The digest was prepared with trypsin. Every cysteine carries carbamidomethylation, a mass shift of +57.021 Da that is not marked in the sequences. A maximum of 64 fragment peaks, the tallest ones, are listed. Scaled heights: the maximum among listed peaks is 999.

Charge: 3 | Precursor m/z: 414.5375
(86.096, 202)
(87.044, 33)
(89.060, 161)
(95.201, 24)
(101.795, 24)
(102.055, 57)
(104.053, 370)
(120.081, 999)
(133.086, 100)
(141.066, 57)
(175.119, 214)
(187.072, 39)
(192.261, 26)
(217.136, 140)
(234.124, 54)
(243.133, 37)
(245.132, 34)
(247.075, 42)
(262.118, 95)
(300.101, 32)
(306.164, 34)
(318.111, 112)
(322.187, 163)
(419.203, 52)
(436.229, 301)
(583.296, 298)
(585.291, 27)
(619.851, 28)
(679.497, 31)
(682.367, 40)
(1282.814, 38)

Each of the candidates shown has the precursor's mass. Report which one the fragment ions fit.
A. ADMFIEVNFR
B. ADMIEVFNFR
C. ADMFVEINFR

Pick B, ADMIEVFNFR. Matched b and y ions stand at 5 for A, 7 for B and 5 for C.

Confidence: 0.99
Peak identities:
120.081,Imm-F
104.053,Imm-M
436.229,y3
583.296,y4
175.119,y1
86.096,Imm-L/I
322.187,y2
217.136,internal-MI-CO
318.111,b3
262.118,internal-FN
102.055,Imm-E
234.124,internal-FN-CO
419.203,y3-NH3
247.075,internal-DM
682.367,y5
187.072,b2
243.133,internal-IE
245.132,internal-MI
300.101,b3-H2O